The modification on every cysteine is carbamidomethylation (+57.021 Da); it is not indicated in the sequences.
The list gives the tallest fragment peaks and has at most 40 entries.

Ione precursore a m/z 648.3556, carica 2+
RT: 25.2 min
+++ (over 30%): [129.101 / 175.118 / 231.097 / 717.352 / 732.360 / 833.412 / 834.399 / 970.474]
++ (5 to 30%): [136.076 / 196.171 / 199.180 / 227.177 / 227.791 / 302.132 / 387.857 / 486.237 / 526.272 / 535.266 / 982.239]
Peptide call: IIVHTVQSQDR
Chance of being right: 99%
Modifications: none; Chemical formula: C55H94N18O18; Calculated monoisotopic mass: 1294.6993 Da; Bond coverage: 5 of 10; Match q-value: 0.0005; Protein match: Inhibitor of nuclear factor kappa-B kinase subunit alpha (CHUK, O15111); Position in protein: 589-599
Interpreted peaks: y7 = 833.412, y8 = 970.474, y6 = 732.360, y1 = 175.118, a2 = 199.180, y9^2+ = 535.266, y9-H2O^2+ = 526.272, b2 = 227.177

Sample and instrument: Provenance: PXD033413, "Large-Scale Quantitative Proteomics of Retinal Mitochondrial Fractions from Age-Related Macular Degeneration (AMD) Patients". organism=Homo sapiens. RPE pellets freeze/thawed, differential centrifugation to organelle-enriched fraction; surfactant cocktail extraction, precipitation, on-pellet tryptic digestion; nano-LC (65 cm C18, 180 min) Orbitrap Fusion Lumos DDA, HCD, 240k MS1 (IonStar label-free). Experimental condition: material: retinal pigment epithelium, organelle-enriched fraction; clinical group: no AMD (Minnesota Grading System stage 1). Digestion enzyme: trypsin. The instrument in this experiment was Orbitrap Fusion Lumos.